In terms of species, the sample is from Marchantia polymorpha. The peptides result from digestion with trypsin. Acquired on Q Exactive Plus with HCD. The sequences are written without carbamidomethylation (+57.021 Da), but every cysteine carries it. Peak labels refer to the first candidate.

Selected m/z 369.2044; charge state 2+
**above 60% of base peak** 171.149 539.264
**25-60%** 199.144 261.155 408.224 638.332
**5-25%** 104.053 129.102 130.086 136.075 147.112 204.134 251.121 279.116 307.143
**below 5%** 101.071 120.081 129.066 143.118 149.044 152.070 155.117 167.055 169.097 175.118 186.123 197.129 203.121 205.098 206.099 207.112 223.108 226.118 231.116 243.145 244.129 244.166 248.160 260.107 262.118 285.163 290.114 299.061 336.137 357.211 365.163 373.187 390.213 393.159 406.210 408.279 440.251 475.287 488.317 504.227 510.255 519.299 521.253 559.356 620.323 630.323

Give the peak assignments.
m/z 147.112: y1
m/z 204.134: y2
m/z 261.155: y3
m/z 408.224: y4
m/z 539.264: y5
m/z 638.332: y6
m/z 199.144: b2
m/z 129.102: y1-H2O
m/z 130.086: y1-NH3
m/z 186.123: y2-H2O
m/z 243.145: y3-H2O
m/z 244.129: y3-NH3
m/z 390.213: y4-H2O
m/z 171.149: a2
m/z 203.121: int. VM-CO
m/z 205.098: int. FG
m/z 231.116: int. VM
m/z 251.121: int. MF-CO
m/z 262.118: int. FGG
m/z 279.116: int. MF
m/z 336.137: int. MFG
m/z 393.159: int. MFGG
m/z 104.053: imm(M)
m/z 120.081: imm(F)

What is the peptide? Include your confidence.
VVMFGGK [confident]

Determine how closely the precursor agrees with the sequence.
The expected m/z is 369.2044, making the error +0.1 ppm.

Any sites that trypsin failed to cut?
None were missed.

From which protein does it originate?
Alpha-1,4 glucan phosphorylase (AXG93_4145s1050, A0A176WM91), residues 716 to 722.

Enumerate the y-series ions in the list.
y1, y2, y3, y4, y5 and y6.